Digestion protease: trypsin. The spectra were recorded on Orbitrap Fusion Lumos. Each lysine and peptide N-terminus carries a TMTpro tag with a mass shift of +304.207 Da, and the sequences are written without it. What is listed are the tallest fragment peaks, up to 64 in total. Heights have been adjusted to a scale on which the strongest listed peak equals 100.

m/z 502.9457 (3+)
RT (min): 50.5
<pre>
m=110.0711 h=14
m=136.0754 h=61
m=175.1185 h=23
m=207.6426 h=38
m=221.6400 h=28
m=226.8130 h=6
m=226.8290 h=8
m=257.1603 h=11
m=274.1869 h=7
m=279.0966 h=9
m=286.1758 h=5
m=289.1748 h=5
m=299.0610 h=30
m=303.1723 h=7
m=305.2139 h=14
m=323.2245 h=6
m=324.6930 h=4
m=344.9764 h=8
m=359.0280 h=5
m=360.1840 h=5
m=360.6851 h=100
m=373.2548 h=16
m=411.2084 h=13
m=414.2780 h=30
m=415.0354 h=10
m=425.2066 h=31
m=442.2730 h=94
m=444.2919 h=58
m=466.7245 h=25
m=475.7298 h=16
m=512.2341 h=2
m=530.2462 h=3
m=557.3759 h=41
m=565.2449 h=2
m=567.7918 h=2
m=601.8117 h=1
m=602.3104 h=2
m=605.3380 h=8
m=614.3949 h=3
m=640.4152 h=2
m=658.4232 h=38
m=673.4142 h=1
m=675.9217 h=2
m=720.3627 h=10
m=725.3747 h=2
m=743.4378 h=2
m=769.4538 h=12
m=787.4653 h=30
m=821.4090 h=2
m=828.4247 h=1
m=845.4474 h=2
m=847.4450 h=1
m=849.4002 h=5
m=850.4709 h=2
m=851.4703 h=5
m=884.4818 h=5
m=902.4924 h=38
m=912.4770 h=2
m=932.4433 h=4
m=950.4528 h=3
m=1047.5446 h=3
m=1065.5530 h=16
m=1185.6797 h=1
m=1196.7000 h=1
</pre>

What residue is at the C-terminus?
Arginine, written R.

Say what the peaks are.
[(110.0711, "imm. H"), (136.0754, "imm. Y"), (175.1185, "y1"), (221.6400, "b1^2"), (257.1603, "y2-NH3"), (274.1869, "y2"), (279.0966, "internal YD"), (286.1758, "internal TLA"), (303.1723, "b2^2"), (305.2139, "intact tag"), (360.6851, "b3^2"), (373.2548, "y3"), (414.2780, "a1"), (425.2066, "b4^2"), (442.2730, "b1"), (444.2919, "y4"), (466.7245, "b5-H2O^2"), (475.7298, "b5^2"), (557.3759, "y5"), (567.7918, "b7^2"), (605.3380, "b2"), (640.4152, "y6-H2O"), (658.4232, "y6"), (720.3627, "b3"), (769.4538, "y7-H2O"), (787.4653, "y7"), (821.4090, "a4"), (849.4002, "b4"), (884.4818, "y8-H2O"), (902.4924, "y8"), (932.4433, "b5-H2O"), (950.4528, "b5"), (1047.5446, "y9-H2O"), (1065.5530, "y9")]

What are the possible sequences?
HYDETLAVVR, confident